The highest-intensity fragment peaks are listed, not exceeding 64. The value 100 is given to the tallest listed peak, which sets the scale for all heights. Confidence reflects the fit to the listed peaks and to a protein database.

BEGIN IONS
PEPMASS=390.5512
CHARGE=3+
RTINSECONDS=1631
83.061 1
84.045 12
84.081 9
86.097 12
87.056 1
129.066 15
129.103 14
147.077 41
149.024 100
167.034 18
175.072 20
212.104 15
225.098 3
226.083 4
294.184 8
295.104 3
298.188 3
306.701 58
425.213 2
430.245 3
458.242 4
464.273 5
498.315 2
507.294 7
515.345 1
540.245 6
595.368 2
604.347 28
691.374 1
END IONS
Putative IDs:
1. QNSIDPALRR, 90%
Modified residues: none
Formula: C48H84N18O16
Theoretical neutral mass: 1168.6313 Da
Cleavages seen: 3 of 9
From protein: Cell division cycle protein 48 homologue, putative (PF3D7_0619400, C6KT34)
Residues: 353-362
Protein's organism: Plasmodium falciparum
Order not fixed by the main ion series: Q1-N2, S3-D5, A7-R10
Fragment matches: 84.045 (Imm-Q-NH3), 86.097 (Imm-L/I), 87.056 (Imm-N), 225.098 (b2-H2O), 226.083 (b2-NH3), 298.188 (y5-NH3++), 306.701 (y5++), 425.213 (b4-H2O), 464.273 (y8++), 498.315 (y4-NH3), 515.345 (y4), 540.245 (b5-H2O), 595.368 (y5-NH3)

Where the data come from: The analysed material came from Plasmodium falciparum 3D7. Digestion enzyme: trypsin. Note that the data were acquired on Q Exactive HF-X with HCD fragmentation.